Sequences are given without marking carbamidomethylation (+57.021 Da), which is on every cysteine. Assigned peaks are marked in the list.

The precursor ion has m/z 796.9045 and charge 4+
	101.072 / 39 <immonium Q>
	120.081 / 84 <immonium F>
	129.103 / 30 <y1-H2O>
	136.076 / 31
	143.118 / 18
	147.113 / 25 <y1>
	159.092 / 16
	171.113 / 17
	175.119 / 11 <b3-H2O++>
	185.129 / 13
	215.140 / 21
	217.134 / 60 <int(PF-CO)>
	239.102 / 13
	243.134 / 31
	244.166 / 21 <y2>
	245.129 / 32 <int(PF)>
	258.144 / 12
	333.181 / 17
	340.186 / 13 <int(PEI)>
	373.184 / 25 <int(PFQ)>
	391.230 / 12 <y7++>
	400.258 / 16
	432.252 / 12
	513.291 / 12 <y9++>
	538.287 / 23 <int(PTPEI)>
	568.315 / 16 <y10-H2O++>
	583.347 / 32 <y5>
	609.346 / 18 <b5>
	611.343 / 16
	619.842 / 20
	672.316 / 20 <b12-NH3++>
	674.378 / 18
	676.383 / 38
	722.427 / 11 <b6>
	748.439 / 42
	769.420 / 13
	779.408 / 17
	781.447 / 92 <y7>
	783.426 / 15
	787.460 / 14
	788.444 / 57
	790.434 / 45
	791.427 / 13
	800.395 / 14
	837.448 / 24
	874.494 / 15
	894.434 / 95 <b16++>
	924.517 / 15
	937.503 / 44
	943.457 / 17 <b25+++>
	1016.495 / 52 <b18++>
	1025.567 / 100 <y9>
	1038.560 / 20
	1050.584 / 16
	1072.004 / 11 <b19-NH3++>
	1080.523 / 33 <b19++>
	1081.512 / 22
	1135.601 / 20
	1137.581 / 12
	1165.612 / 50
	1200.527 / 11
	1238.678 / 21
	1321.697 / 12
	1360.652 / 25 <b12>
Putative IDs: {"RPINQIDSSDSFKPSDPFQPFPTPEIPK": "very likely, 90%"}
Mods: none; Formula: C145H218N36O45; Intensity explained: 53%; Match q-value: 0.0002; Observed mass: 3183.589 Da
Looks chimeric with: EIISLNHLLEVGEK, 2+, precursor 797.45. Ions: b2 243.13, y7 787.46, y8 924.52, y9 1038.56, y11 1238.68

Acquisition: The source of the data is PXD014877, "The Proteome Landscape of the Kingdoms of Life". Experimental condition: organism: Gallus gallus; fraction: high-pH fraction 7. Proteins were digested with trypsin. The mass spectrometer used was Q Exactive, with HCD as the fragmentation method.